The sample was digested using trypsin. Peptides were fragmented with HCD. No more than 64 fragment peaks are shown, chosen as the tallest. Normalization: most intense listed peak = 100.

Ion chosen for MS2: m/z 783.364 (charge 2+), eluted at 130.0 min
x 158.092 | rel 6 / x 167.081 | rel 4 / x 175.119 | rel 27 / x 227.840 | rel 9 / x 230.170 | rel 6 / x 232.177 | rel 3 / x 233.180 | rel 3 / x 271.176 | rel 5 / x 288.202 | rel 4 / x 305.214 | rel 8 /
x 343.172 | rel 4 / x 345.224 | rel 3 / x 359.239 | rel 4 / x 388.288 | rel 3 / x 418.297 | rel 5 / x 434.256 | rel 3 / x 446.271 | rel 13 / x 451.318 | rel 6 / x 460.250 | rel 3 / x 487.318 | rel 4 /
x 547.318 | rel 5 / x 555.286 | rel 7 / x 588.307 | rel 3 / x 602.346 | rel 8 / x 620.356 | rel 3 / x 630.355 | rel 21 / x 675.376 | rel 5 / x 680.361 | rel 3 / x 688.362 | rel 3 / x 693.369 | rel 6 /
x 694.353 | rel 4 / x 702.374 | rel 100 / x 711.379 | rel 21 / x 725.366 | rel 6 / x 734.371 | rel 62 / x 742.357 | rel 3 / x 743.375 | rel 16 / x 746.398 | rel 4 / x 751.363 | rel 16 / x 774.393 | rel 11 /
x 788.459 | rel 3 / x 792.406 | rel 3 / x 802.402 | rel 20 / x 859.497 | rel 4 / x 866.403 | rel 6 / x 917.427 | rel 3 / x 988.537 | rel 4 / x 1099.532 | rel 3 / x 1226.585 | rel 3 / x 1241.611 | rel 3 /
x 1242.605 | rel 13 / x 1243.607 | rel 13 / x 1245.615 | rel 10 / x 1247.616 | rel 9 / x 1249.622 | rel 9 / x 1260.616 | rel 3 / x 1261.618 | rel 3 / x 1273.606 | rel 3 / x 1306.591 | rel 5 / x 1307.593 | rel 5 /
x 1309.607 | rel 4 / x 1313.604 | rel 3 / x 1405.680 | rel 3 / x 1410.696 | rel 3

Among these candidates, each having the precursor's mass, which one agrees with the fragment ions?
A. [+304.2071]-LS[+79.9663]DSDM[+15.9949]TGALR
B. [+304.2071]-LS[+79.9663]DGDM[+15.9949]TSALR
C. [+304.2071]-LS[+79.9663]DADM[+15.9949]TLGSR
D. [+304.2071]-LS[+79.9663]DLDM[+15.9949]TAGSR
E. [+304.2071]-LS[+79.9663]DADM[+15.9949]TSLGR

[+304.2071]-LS[+79.9663]DGDM[+15.9949]TSALR, candidate B. Per candidate, the matched b and y ions number 5 for A, 8 for B, 3 for C, 3 for D and 4 for E.

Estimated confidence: 99%
Peak assignments: y(1)-17 = 158.092, y(1) = 175.119, y(2)-17 = 271.176, y(2) = 288.202, cleaved tag = 305.214, y(3) = 359.239, b(1) = 418.297, y(4) = 446.271, b(2)-98 = 487.318, y(5) = 547.318, b(3)-98 = 602.346, y(6)-64 = 630.355, y(6) = 694.353, precursor-98^2+ = 734.371, precursor-64^2+ = 751.363, b(5)-98 = 774.393, y(8)-64 = 802.402, y(8) = 866.403, y(9)-64 = 917.427